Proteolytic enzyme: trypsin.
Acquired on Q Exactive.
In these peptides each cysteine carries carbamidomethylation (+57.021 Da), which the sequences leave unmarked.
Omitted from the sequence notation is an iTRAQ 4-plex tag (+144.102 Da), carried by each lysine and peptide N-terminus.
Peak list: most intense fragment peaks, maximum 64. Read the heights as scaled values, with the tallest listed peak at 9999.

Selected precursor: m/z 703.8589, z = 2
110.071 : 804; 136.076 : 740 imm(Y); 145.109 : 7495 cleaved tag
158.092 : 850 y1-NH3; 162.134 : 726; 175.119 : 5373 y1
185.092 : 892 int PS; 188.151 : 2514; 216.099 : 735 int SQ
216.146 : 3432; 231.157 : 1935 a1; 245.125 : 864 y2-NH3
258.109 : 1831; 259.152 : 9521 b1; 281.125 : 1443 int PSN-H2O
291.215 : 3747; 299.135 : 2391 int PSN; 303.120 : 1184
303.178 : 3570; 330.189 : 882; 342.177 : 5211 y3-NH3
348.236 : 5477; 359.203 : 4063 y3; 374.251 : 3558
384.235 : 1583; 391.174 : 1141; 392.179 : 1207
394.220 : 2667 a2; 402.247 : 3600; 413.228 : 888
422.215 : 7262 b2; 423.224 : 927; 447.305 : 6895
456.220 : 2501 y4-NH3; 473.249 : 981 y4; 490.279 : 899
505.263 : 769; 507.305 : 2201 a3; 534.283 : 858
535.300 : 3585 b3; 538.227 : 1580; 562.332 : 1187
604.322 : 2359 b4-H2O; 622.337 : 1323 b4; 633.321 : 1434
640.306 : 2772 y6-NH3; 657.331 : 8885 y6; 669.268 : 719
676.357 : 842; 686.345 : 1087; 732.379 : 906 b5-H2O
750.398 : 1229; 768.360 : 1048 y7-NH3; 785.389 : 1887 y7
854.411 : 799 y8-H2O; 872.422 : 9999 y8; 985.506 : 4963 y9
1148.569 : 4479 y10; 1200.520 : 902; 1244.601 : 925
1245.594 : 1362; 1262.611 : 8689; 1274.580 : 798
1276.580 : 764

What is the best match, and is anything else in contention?
NYLSQPSNPSR
Est. probability: 99%

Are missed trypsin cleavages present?
The peptide contains none.

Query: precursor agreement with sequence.
The deviation from the calculated m/z of 703.8609 is -2.8 ppm.

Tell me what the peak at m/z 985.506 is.
The signal at m/z 985.506 corresponds to y9, namely the last 9 residues (LSQPSNPSR), charge 1+.